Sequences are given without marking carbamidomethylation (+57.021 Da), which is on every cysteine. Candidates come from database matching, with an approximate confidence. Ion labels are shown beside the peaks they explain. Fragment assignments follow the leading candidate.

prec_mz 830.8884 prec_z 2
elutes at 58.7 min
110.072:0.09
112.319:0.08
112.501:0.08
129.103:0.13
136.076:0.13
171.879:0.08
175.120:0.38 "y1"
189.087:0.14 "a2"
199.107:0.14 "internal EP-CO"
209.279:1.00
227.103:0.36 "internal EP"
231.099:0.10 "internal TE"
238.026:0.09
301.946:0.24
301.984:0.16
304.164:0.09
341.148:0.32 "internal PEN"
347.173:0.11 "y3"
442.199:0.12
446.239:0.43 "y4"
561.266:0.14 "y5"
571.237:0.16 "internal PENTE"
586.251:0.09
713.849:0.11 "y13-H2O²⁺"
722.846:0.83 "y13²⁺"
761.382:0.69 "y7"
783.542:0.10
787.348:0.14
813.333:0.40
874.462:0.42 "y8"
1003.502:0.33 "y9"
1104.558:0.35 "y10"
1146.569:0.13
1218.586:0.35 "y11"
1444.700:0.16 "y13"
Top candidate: SEPENTEITVDVGDR [confident, 99%]
Modified residues: none
Elemental formula: C67H109N19O30
Calculated monoisotopic mass: 1659.7588 Da
Explained intensity: 64%
Stretches of unproven order: S1-E2, P3-E4, T9-V10, G13-D14

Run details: Species of origin: Arabidopsis thaliana. Sample conditions: strain: Columbia-0; genotype: wild type. The proteins underwent trypsin digestion. Spectra were recorded on Q Exactive HF using HCD fragmentation.